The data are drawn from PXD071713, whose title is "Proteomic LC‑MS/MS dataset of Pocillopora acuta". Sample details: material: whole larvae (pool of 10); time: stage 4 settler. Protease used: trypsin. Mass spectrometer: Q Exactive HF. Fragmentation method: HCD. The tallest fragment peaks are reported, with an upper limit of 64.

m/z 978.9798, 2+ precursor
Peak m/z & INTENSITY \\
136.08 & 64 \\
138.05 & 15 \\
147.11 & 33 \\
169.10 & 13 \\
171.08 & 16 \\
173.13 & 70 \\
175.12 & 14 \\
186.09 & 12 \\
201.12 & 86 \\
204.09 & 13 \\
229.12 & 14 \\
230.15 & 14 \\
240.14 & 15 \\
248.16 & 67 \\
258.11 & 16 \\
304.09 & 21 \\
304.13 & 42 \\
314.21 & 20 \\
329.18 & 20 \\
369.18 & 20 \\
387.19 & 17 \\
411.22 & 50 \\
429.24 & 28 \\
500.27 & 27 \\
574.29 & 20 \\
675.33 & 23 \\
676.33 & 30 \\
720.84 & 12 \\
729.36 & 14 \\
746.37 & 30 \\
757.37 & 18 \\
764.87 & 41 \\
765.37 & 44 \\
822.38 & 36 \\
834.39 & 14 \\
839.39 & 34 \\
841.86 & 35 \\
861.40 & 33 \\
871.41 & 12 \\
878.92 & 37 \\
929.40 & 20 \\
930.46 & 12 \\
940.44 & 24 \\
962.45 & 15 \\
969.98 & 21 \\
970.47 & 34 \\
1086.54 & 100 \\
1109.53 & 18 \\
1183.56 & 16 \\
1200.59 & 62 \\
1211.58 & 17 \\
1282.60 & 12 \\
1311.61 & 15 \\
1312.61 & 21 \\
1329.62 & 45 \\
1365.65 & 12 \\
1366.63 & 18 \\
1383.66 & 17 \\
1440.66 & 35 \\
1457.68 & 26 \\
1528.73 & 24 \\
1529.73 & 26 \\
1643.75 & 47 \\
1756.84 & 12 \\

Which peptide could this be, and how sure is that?
SLIDAQENPKDATYYTK (very high, 99%)

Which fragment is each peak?
136.08 imm. Y; 147.11 y1; 173.13 a2; 201.12 b2; 229.12 int. ID; 230.15 y2-H2O; 248.16 y2; 258.11 int. QE; 314.21 b3; 411.22 y3; 429.24 b4; 500.27 b5; 574.29 y4; 675.33 y5; 676.33 int. PKDATY; 720.84 y12-NH3++; 729.36 y12++; 746.37 y6; 757.37 b7; 764.87 y13++; 765.37 b14-NH3++; 822.38 y14++; 861.40 y7; 871.41 b8; 878.92 y15++; 969.98 p-H2O++; 970.47 p-NH3++; 1086.54 y9; 1183.56 y10-NH3; 1200.59 y10; 1211.58 b11; 1311.61 y11-H2O; 1312.61 y11-NH3; 1329.62 y11; 1365.65 b13-H2O; 1383.66 b13; 1440.66 y12-NH3; 1457.68 y12; 1528.73 y13; 1529.73 b14-NH3; 1643.75 y14; 1756.84 y15